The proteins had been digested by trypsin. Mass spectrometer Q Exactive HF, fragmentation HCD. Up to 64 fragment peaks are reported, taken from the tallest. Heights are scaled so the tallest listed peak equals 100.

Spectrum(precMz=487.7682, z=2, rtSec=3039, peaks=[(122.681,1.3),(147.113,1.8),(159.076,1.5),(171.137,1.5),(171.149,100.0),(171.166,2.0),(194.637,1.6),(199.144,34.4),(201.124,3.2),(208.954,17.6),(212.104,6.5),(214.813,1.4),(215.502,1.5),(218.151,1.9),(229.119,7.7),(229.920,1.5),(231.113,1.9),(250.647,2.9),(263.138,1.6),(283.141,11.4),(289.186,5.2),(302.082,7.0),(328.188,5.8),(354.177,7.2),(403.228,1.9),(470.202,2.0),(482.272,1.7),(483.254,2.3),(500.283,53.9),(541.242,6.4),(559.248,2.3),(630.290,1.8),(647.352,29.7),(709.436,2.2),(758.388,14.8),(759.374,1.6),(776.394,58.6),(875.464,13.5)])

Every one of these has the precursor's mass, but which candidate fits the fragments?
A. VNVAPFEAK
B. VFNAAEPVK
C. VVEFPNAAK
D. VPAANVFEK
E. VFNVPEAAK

VVEFPNAAK (C).

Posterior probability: 99%
Assignments: 171.149 (a2); 776.394 (y7); 500.283 (y5); 199.144 (b2); 647.352 (y6); 758.388 (y7-H2O); 875.464 (y8); 283.141 (int PNA); 229.119 (int VE); 354.177 (int PNAA); 212.104 (int PN); 328.188 (b3); 289.186 (y3); 201.124 (y2-NH3); 250.647 (y5^2+); 483.254 (y5-NH3); 218.151 (y2); 403.228 (y4); 147.113 (y1); 759.374 (y7-NH3)